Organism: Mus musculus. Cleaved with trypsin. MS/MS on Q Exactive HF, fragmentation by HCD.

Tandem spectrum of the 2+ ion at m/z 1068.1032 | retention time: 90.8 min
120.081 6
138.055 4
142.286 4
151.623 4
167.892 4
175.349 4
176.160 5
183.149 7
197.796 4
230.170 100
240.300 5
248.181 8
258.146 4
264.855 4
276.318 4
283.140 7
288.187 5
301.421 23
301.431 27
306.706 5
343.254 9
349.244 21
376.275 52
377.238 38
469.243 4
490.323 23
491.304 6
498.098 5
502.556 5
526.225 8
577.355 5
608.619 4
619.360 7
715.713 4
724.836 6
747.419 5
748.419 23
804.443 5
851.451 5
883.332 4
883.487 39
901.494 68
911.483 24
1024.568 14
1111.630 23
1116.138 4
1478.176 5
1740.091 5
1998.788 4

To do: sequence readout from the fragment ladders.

Precursor: m/z 1068.1032; charge: 2+; neutral mass: 2134.192 Da.

y series | from C-terminus | start H2O + H+ (19.018):
y1 376.275: +357.257 = K(+229.16)
y2 491.304: +115.029 = D
y3 619.360: +128.056 = Q
y4 747.419: +128.059 = Q
y5 804.443: +57.024 = G
y6 901.494: +97.051 = P
y8 1111.630: +210.136 = a gap (could be L/I + P, in either order)
Delta (MH+ - last y): 1023.57 = a gap, left open

b ions in order from the N-terminus, measured from a proton (1.007):
b1 377.238: +376.231 = F with the terminal +229.16
b2 490.323: +113.085 = L/I
b3 577.355: +87.032 = S
b5 748.419: +171.064 = a gap (could be G + N, in either order)
b6 911.483: +163.064 = Y
b7 1024.568: +113.085 = L/I

Together the steps give (+229.16)-FLS<gap 171.064>YL<gap 210.136>PGQQDK(+229.16), with each open stretch written as its mass. L is written for L/I.

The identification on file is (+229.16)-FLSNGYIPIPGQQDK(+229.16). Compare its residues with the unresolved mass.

NG accounts for the 171.064 gap (calc. 171.064).
PI accounts for the 210.136 gap (calc. 210.137).
Calculated mass 2134.183 Da; observed 2134.192 Da.

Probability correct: 99%
Peak labels: 230.17 -> whole tag, 901.49 -> y6, 376.28 -> y1, 883.49 -> y6-H2O, 377.24 -> b1, 911.48 -> b6, 1111.63 -> y8, 748.42 -> b5, 490.32 -> b2, 349.24 -> a1, 1024.57 -> b7, 526.23 -> PGQQD internal, 283.14 -> PGQ internal, 619.36 -> y3, 491.30 -> y2, 120.08 -> Imm-F, 577.36 -> b3, 804.44 -> y5, 747.42 -> y4